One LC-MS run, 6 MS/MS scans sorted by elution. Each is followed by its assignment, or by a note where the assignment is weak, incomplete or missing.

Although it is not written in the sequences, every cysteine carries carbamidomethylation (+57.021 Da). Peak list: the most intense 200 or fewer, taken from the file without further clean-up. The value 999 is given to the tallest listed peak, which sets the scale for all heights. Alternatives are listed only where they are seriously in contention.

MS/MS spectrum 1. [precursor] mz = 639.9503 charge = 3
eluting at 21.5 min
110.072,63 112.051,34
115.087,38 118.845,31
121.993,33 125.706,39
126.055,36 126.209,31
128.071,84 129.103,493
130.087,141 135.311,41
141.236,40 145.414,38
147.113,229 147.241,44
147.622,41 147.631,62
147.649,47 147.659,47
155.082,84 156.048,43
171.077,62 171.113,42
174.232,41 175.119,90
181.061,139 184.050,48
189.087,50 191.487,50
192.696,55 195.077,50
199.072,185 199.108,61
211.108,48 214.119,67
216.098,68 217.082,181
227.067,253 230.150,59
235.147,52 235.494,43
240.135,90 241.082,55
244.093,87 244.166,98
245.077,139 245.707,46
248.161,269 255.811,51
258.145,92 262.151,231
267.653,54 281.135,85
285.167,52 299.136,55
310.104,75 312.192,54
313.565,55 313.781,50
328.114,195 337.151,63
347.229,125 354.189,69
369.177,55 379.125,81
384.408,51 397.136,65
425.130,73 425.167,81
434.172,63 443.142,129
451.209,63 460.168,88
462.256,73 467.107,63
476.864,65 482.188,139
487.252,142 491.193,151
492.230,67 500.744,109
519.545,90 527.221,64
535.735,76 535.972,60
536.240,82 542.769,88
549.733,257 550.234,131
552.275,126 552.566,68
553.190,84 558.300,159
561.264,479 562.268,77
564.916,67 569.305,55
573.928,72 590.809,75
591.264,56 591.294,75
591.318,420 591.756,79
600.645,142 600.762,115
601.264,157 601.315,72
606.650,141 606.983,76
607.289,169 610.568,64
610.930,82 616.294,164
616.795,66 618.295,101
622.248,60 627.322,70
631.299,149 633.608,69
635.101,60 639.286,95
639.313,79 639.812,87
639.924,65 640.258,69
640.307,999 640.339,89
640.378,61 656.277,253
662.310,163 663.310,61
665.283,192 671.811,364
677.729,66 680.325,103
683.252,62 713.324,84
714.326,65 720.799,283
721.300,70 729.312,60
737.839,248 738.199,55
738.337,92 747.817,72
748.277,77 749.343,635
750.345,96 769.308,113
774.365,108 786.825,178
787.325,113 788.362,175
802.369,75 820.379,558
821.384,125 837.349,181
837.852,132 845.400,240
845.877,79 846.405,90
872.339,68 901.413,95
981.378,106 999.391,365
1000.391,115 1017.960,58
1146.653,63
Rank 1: RQS(ph)SGSTTNVASTPSDSR
P(correct): 0.35
Competing matches: RQSSGS(ph)TTNVASTPSDSR (0.30); RQSS(ph)GSTTNVASTPSDSR (0.25); RQSSGST(ph)TNVASTPSDSR (0.05)
Protein match: CLIP-associating protein 1 (Clasp1, A0A087WQ31)
Peaks accounted for (best match):
y1	175.12
internal-VAS-H2O	240.14
internal-VAS	258.15
y2	262.15
y5^2	281.14
b2	285.17
b3-H3PO4	354.19
b8-H2O^2	434.17
b9-H3PO4^2	451.21
b9-H2O^2	491.19
b10-H3PO4^2	500.74
b10^2	549.73
b10^2 isotope	550.23
y5	561.26
y5 isotope	562.27
parent-H3PO4^3	607.29
y12^2	618.30
y6	662.31
y6 isotope	663.31
b6	683.25
y7	749.34
y7 isotope	750.35
y8-H2O	802.37
y8	820.38
y8 isotope	821.38
b9-H3PO4	901.41
b9-H2O	981.38
b9	999.39
b9 isotope	1000.39

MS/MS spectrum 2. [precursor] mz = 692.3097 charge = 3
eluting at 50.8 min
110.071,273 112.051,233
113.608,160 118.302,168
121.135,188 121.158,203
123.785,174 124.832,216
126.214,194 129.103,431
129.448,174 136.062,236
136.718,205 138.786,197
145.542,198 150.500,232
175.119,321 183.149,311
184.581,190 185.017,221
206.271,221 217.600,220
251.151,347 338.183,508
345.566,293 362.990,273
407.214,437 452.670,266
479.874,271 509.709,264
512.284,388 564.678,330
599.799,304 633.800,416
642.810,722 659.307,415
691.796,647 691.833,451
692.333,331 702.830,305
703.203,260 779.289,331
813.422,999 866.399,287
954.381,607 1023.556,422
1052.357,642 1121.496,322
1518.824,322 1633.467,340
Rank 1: HLSS(ph)TSDDEPLSSVNHAAK
P(correct): 0.25
Competing matches: HLSSTS(ph)DDEPLSSVNHAAK (0.20); HLSST(ph)SDDEPLSSVNHAAK (0.10); HLS(ph)STSDDEPLSSVNHAAK (0.05)
Peaks accounted for (best match):
imm(H)	110.07
y1-H2O	129.10
b2	251.15
b3	338.18
y8^2	407.21
y10^2	512.28
y8	813.42
b9-H3PO4	954.38
y10	1023.56
b9	1052.36

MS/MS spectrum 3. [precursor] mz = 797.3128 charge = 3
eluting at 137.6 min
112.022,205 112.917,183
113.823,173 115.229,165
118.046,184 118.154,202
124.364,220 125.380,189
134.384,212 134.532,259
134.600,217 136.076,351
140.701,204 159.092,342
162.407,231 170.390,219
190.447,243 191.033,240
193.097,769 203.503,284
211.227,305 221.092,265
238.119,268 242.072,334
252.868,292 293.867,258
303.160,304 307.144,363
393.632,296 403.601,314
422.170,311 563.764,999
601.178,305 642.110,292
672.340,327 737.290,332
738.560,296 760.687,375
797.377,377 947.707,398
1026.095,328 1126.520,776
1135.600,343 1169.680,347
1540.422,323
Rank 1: GYTS(ph)EDDTWEPEVHLEDCK
P(correct): 0.30
Competing matches: GYTSEDDT(ph)WEPEVHLEDCK (0.15); GYT(ph)SEDDTWEPEVHLEDCK (0.10)
Peaks accounted for (best match):
imm(Y)	136.08
imm(W)	159.09
a2	193.10
b2	221.09
y2	307.14
y3	422.17
y9^2	563.76
y9	1126.52

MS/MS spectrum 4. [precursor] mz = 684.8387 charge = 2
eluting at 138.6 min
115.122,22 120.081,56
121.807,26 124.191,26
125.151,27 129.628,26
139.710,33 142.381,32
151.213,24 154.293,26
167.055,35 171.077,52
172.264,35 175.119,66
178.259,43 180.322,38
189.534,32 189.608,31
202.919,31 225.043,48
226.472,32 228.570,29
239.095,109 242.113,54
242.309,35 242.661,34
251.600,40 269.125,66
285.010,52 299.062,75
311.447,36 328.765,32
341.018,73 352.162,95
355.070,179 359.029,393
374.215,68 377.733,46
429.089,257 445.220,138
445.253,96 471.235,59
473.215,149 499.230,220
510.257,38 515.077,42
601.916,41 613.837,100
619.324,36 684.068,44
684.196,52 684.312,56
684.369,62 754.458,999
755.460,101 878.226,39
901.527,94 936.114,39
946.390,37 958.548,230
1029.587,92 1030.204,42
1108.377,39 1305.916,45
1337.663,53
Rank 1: TS(ph)AAGFPLVAAQR
P(correct): 0.80
Competing matches: T(ph)SAAGFPLVAAQR (0.15)
Protein match: Zinc finger CCCH-type antiviral protein 1 (Zc3hav1, Q3UPF5)
Peaks accounted for (best match):
imm(F)	120.08
b2-H3PO4	171.08
y1	175.12
b3-H3PO4	242.11
y3	374.22
y7^2	377.73
y4	445.25
y7	754.46
y7 isotope	755.46
y8	901.53
y9	958.55
y10	1029.59

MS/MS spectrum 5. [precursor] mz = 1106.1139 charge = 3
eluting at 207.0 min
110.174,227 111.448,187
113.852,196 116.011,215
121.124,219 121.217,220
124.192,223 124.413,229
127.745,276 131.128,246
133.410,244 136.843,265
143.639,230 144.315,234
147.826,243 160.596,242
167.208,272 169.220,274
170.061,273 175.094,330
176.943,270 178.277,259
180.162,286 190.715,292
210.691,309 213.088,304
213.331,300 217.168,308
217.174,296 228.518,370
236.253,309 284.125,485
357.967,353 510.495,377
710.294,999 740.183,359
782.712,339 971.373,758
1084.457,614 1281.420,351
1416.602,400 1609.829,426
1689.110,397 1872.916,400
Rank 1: (pyro)-QGT(ph)PEASSHDENGTPDAFSQLLTCPYCDR
P(correct): 0.20
Competing matches: (pyro)-QGTPEAS(ph)SHDENGTPDAFSQLLTCPYCDR (0.15); (pyro)-QGTPEASS(ph)HDENGTPDAFSQLLTCPYCDR (0.10); (pyro)-QGTPEASSHDENGT(ph)PDAFSQLLTCPYCDR (0.10)
Peaks accounted for (best match):
y5	710.29
y7	971.37
y8	1084.46

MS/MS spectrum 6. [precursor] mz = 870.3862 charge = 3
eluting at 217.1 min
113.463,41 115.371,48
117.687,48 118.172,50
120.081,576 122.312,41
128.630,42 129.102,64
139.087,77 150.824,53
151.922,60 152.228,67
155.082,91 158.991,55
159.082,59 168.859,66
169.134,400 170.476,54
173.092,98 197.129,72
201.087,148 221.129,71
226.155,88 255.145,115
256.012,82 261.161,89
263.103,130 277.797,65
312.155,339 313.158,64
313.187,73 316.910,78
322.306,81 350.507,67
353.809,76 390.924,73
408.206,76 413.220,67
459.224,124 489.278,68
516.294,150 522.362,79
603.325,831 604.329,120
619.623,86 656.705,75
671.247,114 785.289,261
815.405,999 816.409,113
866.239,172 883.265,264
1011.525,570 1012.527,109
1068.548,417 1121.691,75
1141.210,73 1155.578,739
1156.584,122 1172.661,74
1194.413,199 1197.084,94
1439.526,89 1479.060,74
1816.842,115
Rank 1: TCDS(ph)PQNPVDFISGPVPDSPFPR
P(correct): 0.55
Competing matches: T(ph)CDSPQNPVDFISGPVPDSPFPR (0.30)
Protein match: Ubiquitin carboxyl-terminal hydrolase 10 (Usp10, P52479)
Peaks accounted for (best match):
imm(F)	120.08
internal-GP	155.08
internal-PV-CO	169.13
internal-PV	197.13
y2-NH3	255.15
internal-FI	261.16
internal-DF	263.10
internal-PVD	312.16
internal-PVD isotope	313.16
y7^2	408.21
internal-PVDF	459.22
y4	516.29
y5	603.33
y5 isotope	604.33
b6-H3PO4	671.25
b7-H3PO4	785.29
y7	815.41
y7 isotope	816.41
b7-NH3	866.24
b7	883.27
y9	1011.53
y9 isotope	1012.53
y10	1068.55
y11	1155.58
y11 isotope	1156.58
b10	1194.41

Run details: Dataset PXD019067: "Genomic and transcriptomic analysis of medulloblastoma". Sample species: Mus musculus. Sample conditions: material: cerebellar neural progenitor cells (primary culture); extract: phosphopeptides. The protease used was trypsin. Acquired on LTQ Orbitrap Elite.